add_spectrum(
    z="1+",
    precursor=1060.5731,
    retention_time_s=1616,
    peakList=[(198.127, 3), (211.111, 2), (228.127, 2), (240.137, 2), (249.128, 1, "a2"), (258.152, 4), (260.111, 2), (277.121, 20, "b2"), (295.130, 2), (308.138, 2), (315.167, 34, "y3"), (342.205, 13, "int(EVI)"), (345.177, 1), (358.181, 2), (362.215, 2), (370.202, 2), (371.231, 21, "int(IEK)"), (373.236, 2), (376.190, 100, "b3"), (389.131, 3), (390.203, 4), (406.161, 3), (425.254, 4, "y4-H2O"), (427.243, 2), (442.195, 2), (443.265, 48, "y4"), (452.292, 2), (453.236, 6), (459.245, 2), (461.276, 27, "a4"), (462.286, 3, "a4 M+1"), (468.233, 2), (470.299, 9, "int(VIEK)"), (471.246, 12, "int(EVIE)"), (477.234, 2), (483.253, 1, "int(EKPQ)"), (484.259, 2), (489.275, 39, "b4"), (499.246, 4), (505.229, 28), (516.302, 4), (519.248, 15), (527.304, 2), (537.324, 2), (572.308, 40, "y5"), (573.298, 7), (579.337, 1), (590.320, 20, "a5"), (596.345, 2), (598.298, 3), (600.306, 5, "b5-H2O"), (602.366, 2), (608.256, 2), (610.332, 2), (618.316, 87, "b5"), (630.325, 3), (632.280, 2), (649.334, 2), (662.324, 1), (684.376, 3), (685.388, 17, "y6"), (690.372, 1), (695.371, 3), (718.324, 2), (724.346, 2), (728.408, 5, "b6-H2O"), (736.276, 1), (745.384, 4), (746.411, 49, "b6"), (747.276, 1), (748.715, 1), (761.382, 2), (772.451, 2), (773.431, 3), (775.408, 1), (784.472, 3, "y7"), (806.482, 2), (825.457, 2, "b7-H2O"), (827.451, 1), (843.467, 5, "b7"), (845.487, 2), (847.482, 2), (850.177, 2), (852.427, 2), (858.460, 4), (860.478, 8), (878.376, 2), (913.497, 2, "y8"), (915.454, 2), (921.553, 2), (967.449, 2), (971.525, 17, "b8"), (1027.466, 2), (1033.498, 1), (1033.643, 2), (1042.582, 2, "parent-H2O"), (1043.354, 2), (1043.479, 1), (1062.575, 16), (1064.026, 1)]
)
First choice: FEVIEKPQA (confidence 99%)
Formula: C49H77N11O15; Intensity explained: 72%; Protein match: ATP synthase peripheral stalk subunit F6, mitochondrial (ATP5PF, P18859); Location: 100-108; Taxon: Homo sapiens; Observed mass: 1059.566 Da; Stretches of unproven order: none

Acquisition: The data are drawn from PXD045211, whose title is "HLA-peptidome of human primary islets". Origin (species): Homo sapiens. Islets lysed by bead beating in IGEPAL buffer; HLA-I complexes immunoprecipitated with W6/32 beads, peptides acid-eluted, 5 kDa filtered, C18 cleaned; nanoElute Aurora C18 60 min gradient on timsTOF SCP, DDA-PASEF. Digestion enzyme: none used. The instrument in this experiment was timsTOF SCP.